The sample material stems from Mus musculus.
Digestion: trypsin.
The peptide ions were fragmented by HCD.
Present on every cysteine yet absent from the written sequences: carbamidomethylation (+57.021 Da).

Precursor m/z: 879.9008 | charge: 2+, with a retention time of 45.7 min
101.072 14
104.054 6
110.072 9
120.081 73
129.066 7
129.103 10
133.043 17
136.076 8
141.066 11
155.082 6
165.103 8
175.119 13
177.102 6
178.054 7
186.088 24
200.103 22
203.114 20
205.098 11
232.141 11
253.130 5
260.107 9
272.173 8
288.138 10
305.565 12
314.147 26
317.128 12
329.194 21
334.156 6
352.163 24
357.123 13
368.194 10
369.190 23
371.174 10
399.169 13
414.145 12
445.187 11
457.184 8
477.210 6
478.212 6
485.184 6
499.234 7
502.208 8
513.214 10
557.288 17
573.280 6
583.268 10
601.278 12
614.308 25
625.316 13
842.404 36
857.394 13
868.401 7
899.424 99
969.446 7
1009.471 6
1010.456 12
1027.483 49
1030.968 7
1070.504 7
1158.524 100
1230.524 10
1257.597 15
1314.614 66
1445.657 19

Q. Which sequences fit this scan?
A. GGAQMGVMQGPMGPMGPR
ID confidence: confident

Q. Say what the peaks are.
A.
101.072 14 imm(Q)
104.054 6 imm(M)
110.072 9 ?
120.081 73 ?
129.066 7 internal GA
129.103 10 ?
133.043 17 ?
136.076 8 ?
141.066 11 ?
155.082 6 internal GP
165.103 8 ?
175.119 13 y1
177.102 6 ?
178.054 7 ?
186.088 24 b3
200.103 22 internal AQ
203.114 20 ?
205.098 11 ?
232.141 11 ?
253.130 5 ?
260.107 9 internal QM
272.173 8 y2
288.138 10 internal MGV
305.565 12 ?
314.147 26 b4
317.128 12 internal QMG
329.194 21 y3
334.156 6 ?
352.163 24 ?
357.123 13 ?
368.194 10 ?
369.190 23 ?
371.174 10 ?
399.169 13 ?
414.145 12 ?
445.187 11 b5
457.184 8 ?
477.210 6 ?
478.212 6 ?
485.184 6 b6-NH3
499.234 7 ?
502.208 8 b6
513.214 10 ?
557.288 17 y5
573.280 6 a7
583.268 10 b7-H2O
601.278 12 b7
614.308 25 y6
625.316 13 ?
842.404 36 y8
857.394 13 ?
868.401 7 ?
899.424 99 y9
969.446 7 ?
1009.471 6 ?
1010.456 12 y10-NH3
1027.483 49 y10
1030.968 7 ?
1070.504 7 ?
1158.524 100 y11
1230.524 10 ?
1257.597 15 y12
1314.614 66 y13
1445.657 19 y14

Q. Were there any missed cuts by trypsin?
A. No.

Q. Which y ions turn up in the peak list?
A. y1, y2, y3, y5, y6, y8, y9, y10, y11, y12, y13 and y14.